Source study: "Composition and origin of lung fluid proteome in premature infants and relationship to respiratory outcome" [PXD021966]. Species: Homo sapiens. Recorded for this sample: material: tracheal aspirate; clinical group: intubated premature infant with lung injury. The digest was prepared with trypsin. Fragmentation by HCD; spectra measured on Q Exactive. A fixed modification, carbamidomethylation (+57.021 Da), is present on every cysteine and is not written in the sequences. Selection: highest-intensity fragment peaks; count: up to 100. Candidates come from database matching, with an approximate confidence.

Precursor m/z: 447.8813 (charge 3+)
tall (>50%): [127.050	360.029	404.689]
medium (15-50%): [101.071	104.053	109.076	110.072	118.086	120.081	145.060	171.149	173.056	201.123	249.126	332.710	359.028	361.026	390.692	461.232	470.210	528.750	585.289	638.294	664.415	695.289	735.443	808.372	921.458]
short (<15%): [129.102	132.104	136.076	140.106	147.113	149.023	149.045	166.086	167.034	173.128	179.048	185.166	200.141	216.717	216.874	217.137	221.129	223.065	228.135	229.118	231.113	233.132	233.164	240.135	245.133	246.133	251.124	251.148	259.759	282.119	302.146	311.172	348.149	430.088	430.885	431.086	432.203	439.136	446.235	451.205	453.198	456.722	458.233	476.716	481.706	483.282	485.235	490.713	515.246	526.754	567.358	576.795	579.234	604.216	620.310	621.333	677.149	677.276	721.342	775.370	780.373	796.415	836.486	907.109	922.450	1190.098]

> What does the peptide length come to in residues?
It has 12 residues.

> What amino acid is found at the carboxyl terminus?
Valine (V)

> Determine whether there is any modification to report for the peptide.
None.

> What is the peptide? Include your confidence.
GDLSGHFEHLMV 0.99

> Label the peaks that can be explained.
104.05 (imm M), 110.07 (imm H), 118.09 (y1), 120.08 (imm F), 145.06 (a2), 173.06 (b2), 249.13 (y2), 282.12 (internal-SGH), 456.72 (y7++), 481.71 (b9-H2O++), 485.24 (y8++), 490.71 (b9++), 528.75 (y9++), 585.29 (y10++)

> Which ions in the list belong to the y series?
y1, y2, y7, y8, y9 and y10.